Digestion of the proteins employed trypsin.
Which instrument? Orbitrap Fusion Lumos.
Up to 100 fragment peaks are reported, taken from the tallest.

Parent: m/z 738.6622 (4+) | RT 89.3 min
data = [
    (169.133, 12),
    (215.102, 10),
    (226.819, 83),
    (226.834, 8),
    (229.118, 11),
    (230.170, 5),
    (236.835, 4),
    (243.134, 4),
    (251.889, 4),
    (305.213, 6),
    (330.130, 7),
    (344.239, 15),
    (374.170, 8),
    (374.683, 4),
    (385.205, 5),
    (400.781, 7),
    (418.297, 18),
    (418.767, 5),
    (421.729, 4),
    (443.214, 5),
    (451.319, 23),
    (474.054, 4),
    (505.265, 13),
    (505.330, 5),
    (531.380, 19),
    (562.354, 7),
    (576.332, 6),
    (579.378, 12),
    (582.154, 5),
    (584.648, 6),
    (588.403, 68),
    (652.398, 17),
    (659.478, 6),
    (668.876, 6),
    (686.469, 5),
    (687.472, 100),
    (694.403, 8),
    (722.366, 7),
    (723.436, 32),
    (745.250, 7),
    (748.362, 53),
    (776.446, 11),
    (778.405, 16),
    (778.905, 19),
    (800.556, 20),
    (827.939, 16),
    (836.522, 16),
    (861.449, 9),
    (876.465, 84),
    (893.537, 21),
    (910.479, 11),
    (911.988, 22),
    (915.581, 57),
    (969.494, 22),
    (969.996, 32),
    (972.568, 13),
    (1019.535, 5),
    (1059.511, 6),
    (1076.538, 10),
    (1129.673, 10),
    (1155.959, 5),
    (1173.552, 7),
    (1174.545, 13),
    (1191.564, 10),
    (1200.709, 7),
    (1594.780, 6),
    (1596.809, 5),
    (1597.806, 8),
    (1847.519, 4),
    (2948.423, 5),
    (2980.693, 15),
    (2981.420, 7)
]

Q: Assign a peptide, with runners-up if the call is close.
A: [TMTpro]-LLGVLDVDAPVLNRFDSEDQK[TMTpro]
Probability correct: 0.99

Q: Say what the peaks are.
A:
mz,ion
451.319,y1
579.378,y2
694.403,y3
910.479,y5
778.405,y10²⁺
827.939,y11²⁺
876.465,y12²⁺
584.648,y12³⁺
911.988,y13²⁺
969.494,y14²⁺
1076.538,y16²⁺
418.297,b1
531.380,b2
588.403,b3
687.472,b4
800.556,b5
915.581,b6
1129.673,b8
1200.709,b9
562.354,y2-NH3
659.478,a4
215.102,internal DV
229.118,internal LD
330.130,internal DVD
385.205,internal GVLD
443.214,internal LDVD
305.213,cleaved tag
778.905,y10²⁺ iso1
969.996,y14²⁺ iso1

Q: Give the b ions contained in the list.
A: b1, b2, b3, b4, b5, b6, b8 and b9.

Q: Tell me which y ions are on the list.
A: y1, y2, y3, y5, y10, y11, y12, y13, y14 and y16.